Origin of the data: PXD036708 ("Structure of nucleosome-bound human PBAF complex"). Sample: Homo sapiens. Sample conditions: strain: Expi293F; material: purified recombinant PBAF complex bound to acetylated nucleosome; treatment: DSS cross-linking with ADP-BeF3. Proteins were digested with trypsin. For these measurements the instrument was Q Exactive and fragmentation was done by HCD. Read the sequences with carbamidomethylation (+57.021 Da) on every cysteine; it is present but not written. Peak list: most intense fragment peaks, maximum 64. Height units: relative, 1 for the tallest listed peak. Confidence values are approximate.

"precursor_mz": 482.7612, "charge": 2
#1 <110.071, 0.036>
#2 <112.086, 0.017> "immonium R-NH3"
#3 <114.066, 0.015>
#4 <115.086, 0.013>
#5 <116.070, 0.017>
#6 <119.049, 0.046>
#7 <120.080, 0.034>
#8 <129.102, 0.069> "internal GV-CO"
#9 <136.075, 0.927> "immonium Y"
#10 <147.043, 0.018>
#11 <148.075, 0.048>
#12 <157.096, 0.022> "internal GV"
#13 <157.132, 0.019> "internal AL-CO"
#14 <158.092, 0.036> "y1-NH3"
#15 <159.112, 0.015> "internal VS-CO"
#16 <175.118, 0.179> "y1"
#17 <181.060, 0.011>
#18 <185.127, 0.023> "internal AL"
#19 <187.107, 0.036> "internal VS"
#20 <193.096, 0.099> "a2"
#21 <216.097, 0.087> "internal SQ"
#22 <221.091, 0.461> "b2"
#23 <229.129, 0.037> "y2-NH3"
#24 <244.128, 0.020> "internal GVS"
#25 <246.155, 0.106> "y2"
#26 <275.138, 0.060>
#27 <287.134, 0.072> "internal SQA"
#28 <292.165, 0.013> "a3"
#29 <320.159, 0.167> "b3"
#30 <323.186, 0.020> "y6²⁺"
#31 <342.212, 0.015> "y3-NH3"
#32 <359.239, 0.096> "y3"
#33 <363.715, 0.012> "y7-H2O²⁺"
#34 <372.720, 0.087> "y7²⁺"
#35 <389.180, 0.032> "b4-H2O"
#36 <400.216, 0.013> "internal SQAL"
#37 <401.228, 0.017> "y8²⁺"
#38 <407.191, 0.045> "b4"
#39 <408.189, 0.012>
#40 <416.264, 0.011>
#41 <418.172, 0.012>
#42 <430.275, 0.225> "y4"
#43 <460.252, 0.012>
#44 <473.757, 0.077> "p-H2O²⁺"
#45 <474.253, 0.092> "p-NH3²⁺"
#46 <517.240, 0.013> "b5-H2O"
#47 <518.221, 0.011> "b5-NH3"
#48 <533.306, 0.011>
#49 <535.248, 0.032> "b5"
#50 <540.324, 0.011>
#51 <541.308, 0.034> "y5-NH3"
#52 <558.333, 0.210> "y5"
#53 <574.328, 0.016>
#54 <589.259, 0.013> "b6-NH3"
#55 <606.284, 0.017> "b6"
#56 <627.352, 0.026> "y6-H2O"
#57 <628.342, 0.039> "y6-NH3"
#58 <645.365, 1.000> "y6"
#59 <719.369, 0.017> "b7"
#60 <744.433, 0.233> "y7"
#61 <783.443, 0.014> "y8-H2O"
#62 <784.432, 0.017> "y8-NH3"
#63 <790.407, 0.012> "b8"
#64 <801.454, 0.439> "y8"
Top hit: YGVSQALAR, 99%
Molecular formula: C42H69N13O13 | Cleavages seen: 8 of 8 | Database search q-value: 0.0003 | Protein's organism: Homo sapiens | Precursor neutral mass: 963.508 Da | Specificity: one end was not made by the enzyme